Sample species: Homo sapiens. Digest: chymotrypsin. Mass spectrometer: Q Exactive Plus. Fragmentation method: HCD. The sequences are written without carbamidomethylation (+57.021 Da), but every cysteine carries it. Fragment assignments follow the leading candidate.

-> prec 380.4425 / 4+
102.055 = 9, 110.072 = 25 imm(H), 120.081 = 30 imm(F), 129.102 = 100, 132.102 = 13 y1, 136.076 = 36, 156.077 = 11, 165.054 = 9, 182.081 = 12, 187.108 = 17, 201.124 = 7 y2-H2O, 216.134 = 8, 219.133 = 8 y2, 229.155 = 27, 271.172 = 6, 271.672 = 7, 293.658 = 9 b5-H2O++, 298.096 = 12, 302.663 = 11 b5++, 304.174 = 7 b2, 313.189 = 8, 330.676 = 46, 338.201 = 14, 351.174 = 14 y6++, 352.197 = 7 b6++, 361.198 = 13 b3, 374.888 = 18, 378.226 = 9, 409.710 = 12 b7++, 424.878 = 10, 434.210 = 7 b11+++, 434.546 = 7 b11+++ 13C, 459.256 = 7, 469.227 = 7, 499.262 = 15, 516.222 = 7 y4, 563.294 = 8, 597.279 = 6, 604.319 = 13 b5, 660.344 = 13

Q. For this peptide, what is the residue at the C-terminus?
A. L/I, that is, leucine or isoleucine.

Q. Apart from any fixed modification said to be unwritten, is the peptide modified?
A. None.

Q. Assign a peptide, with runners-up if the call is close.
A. RFGKDVDGKCHSL (confident, 99%)

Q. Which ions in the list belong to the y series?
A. y1, y2, y4 and y6.

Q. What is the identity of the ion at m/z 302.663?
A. Ion b5++ is the peak at m/z 302.663: the first 5 residues (RFGKD), charge 2+.